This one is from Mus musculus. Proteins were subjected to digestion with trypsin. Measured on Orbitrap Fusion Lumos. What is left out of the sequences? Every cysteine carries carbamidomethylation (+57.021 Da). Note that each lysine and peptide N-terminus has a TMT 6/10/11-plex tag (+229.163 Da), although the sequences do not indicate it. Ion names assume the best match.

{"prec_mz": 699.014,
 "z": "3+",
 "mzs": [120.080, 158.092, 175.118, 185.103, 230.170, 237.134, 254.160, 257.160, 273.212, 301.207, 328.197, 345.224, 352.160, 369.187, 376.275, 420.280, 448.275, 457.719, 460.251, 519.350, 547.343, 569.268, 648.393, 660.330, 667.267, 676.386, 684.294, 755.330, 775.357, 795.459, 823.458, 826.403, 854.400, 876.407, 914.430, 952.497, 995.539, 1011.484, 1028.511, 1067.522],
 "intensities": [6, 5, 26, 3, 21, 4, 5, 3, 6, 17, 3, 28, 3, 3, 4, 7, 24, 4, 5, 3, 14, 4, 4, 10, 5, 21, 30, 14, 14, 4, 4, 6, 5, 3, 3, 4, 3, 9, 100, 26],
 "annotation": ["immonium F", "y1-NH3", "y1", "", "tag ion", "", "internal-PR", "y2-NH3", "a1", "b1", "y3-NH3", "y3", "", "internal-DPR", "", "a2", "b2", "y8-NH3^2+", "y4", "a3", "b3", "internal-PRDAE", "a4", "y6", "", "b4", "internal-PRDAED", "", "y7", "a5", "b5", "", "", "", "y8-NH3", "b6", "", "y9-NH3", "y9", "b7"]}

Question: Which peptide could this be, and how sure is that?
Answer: AFVEFEDPRDAEDAVR
Assignment confidence: 99%

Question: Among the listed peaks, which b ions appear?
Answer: b1, b2, b3, b4, b5, b6 and b7.

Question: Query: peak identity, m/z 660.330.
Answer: The signal at m/z 660.330 is annotated y6: the last 6 residues (AEDAVR), charge 1+.

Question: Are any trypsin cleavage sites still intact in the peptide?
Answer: 1, after R9.

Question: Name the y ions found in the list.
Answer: y1, y3, y4, y6, y7 and y9.